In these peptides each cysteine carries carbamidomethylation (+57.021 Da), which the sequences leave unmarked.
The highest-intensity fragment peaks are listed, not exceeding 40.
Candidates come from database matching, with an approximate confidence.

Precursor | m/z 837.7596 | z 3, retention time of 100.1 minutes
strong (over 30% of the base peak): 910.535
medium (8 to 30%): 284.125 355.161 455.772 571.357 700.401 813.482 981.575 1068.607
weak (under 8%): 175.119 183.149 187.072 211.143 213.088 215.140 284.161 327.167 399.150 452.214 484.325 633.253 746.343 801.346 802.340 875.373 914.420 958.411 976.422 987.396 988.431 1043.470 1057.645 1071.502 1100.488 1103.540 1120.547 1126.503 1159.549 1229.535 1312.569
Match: ADPAPADDSFIETLSAPLESPLVR
Probability: 0.99
Mods: none
Formula: C111H175N27O39
Precursor mass error: +1.2 ppm
From protein: Uncharacterized protein (Esi_0177_0008, D7FN77)
Protein positions: 337-360
Species: Ectocarpus siliculosus
Neutral mass: 2510.257 Da
What each peak is:
175.119 y1
183.149 internal PL-CO
187.072 b2
211.143 internal PL
213.088 internal DP
215.140 internal TL
284.125 b3
327.167 a4
355.161 b4
399.150 internal PADD
452.214 b5
455.772 y8^2
484.325 y4
571.357 y5
633.253 internal PADDSF
700.401 y6
813.482 y7
910.535 y8
981.575 y9
1068.607 y10
1100.488 b11
1229.535 b12
1312.569 b13-H2O

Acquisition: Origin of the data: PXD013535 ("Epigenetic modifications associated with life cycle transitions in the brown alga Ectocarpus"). Species of origin: Ectocarpus siliculosus. Sample conditions: strain: Ec32; material: histones from isolated nuclei; extract: acid-extracted histones, SDS-PAGE gel band, protease digest. Proteolytic enzyme: trypsin. MS/MS on Q Exactive HF-X, fragmentation by HCD.